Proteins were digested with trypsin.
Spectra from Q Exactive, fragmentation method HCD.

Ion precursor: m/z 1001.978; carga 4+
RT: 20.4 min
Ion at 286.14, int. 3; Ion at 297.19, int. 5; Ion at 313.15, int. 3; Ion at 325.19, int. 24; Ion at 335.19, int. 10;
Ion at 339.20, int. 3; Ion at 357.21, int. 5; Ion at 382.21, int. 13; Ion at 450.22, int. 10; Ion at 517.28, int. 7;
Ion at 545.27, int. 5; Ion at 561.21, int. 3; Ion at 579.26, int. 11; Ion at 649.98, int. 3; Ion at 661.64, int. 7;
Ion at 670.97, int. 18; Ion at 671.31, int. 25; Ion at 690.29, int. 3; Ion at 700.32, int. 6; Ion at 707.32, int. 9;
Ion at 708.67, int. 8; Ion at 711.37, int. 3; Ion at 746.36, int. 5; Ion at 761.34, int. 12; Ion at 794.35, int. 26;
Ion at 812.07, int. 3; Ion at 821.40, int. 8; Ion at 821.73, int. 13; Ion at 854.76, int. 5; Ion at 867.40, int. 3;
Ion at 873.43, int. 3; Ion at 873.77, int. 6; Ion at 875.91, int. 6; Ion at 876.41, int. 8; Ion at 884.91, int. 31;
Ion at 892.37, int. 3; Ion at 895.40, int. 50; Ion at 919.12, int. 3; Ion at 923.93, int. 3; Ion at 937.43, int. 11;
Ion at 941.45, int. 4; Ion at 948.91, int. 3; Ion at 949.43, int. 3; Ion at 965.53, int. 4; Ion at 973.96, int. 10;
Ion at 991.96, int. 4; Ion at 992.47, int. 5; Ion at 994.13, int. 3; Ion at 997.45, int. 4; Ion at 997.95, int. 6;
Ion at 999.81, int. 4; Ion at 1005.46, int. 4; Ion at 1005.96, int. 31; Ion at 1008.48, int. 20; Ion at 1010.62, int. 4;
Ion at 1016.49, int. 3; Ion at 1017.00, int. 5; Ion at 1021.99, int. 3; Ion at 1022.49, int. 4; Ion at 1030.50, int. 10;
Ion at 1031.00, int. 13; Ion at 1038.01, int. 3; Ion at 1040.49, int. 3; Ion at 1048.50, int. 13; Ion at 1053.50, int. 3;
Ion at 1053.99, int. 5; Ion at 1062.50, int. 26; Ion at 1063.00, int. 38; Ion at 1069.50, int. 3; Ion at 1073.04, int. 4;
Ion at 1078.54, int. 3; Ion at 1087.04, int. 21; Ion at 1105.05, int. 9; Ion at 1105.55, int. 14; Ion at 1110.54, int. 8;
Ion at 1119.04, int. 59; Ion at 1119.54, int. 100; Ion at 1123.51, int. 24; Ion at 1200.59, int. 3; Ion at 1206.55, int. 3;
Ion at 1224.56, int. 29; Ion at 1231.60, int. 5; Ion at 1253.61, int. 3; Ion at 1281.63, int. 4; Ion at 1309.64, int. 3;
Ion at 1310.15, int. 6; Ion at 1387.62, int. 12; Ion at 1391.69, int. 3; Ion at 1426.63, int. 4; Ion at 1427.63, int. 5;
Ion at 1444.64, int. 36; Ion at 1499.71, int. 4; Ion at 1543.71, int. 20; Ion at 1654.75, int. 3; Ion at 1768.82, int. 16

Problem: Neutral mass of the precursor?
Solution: Result 4003.883 Da; calc: (m/z − 1.00728) × 4.

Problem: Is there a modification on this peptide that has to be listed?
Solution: The answer is yes: oxidation on M7.

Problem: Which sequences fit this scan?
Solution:
  VKENNDM(+15.99)YYVANRPYHIIPQVGYTDITSQEDTSK [near certain]

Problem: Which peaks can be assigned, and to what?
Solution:
int. PQV 325.19
y3 335.19
b3-H2O 339.20
b3 357.21
int. PQVG 382.21
y4 450.22
int. PQVGY 545.27
y5 579.26
b16^3 670.97
b16^3 13C 671.31
y6-NH3 690.29
b6 700.32
y6 707.32
b17^3 708.67
b18^3 746.36
y7 794.35
b20^3 821.40
b20^3 13C 821.73
b22^3 873.43
b22^3 13C 873.77
y16-H2O^2 875.91
y16-NH3^2 876.41
y16^2 884.91
y8 895.40
b15^2 937.43
y17^2 941.45
b16-NH3^2 997.45
b16-NH3^2 13C 997.95
b25^3 999.81
b16^2 1005.96
y9 1008.48
b17-H2O^2 1053.50
b17-NH3^2 1053.99
b17^2 1062.50
b17^2 13C 1063.00
b18-NH3^2 1110.54
b18^2 1119.04
b18^2 13C 1119.54
y10 1123.51
y11-H2O 1206.55
y11 1224.56
b20^2 1231.60
b22^2 1309.64
b22^2 13C 1310.15
y12 1387.62
y13-H2O 1426.63
y13-NH3 1427.63
y13 1444.64
y14 1543.71
y15-NH3 1654.75
y16 1768.82

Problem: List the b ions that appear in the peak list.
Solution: b3, b6, b15, b16, b17, b18, b20, b22 and b25.

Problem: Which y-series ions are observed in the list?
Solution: y3, y4, y5, y6, y7, y8, y9, y10, y11, y12, y13, y14, y16 and y17.

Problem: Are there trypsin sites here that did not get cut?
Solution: Missed cleavages: 1; C-terminal to K2.

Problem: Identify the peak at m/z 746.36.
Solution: The peak at m/z 746.36 is the ion b18^3, which here means the first 18 residues (VKENNDMYYVANRPYHII), charge 3+.